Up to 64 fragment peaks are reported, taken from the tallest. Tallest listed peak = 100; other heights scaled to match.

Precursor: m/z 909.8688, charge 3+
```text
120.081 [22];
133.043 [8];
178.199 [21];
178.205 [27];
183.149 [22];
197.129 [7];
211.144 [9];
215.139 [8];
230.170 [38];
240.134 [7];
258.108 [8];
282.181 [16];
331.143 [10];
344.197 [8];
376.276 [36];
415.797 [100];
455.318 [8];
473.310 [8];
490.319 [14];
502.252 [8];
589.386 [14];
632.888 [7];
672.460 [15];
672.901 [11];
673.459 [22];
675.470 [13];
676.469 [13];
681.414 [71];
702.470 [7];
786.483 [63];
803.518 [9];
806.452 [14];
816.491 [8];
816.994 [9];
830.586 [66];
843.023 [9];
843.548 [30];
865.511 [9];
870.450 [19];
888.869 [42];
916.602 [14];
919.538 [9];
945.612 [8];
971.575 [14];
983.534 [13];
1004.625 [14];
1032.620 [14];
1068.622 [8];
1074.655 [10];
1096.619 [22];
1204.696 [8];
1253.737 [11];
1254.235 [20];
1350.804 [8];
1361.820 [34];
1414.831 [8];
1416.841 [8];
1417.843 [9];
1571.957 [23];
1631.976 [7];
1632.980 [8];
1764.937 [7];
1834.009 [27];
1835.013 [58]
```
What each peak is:
m/z 376.276: y1
m/z 830.586: y3
m/z 415.797: y3^2
m/z 945.612: y4
m/z 473.310: y4^2
m/z 1074.655: y5
m/z 1350.804: y7
m/z 1631.976: y10
m/z 816.491: y10^2
m/z 870.450: b7
m/z 983.534: b8
m/z 1096.619: b9
m/z 197.129: b2-CH4SO
m/z 806.452: b7-CH4SO
m/z 919.538: b8-CH4SO
m/z 1032.620: b9-CH4SO
m/z 1834.009: b16-CH4SO
m/z 1068.622: a9
m/z 282.181: internal PLA
m/z 230.170: whole tag
m/z 816.994: y10^2 iso1
m/z 1632.980: y10 iso1
Peptide: M(ox)LRPLNELLPLAYIEDPK(tmt)K(tmt) - high
PTMs: oxidation on M1, a TMT 6/10/11-plex tag on K18 and a TMT 6/10/11-plex tag on K19
Elemental formula: C120[13C]8H213N27[15N]2O33S
Error: +1.3 ppm
Matched intensity: 38%
Bond coverage: 8 of 18
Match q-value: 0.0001
Protein match: Murinoglobulin-1 (Mug1, P28665)
Organism: Mus musculus
Measured neutral mass: 2726.585 Da

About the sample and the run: The sample comes from Mus musculus. Sample conditions: run type: fraction series; material: liver; genotype: Hlcs floxed; time: 24 h fasted; tmt mix: eGFP-injected control and iCre-injected Hlcs liver knockout; fraction: 10. Digest: trypsin. Setup: Orbitrap Fusion Lumos, HCD.